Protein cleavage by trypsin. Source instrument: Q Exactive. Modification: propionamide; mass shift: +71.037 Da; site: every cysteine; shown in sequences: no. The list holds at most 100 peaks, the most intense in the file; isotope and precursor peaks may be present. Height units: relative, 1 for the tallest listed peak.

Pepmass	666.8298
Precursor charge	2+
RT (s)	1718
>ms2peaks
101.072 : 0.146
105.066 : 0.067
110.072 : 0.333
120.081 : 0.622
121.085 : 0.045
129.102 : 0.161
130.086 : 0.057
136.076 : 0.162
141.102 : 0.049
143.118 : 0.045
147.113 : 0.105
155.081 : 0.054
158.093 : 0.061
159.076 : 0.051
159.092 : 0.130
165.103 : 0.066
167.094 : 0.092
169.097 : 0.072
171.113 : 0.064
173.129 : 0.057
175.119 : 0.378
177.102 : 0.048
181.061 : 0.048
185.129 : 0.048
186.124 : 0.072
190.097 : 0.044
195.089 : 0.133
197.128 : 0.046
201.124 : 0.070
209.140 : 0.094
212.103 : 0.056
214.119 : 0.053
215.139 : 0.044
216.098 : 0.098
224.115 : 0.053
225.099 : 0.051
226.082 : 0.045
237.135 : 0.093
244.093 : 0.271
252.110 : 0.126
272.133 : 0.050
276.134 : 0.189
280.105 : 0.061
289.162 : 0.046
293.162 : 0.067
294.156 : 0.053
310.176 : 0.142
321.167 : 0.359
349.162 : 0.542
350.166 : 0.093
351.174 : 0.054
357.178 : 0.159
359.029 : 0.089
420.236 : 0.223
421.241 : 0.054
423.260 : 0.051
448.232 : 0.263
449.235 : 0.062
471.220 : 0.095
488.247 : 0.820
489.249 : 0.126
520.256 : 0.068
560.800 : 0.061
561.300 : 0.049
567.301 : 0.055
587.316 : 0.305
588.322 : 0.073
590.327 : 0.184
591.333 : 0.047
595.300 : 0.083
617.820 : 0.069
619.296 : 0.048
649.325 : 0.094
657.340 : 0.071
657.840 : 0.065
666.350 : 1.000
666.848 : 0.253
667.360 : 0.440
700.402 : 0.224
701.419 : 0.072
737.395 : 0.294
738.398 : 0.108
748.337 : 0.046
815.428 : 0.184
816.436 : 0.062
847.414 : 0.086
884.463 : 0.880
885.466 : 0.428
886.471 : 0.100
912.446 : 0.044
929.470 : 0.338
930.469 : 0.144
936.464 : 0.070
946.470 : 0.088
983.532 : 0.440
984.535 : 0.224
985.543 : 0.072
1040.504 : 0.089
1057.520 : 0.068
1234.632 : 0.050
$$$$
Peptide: AGFQNDIVPSER
Estimated confidence: 99%
Molecular formula: C57H89N17O20; Calculated monoisotopic mass: 1331.6470 Da; Share of listed intensity explained: 27%; Backbone bonds with an ion: 7 of 11; Neutral mass: 1331.645 Da; Cleavage: one end was not made by the enzyme
Peaks accounted for:
y1: 175.119
y4: 488.247
y5: 587.316
y6: 700.402
y7: 815.428
y8: 929.470
y9: 1057.520
b3: 276.134
y1-NH3: 158.093
y4-NH3: 471.220
y8-NH3: 912.446
y9-NH3: 1040.504
y9-H2O++: 520.256
a2: 101.072
imm F: 120.081
imm F isotope: 121.085
y4 isotope: 489.249
y5 isotope: 588.322
y7 isotope: 816.436
y8 isotope: 930.469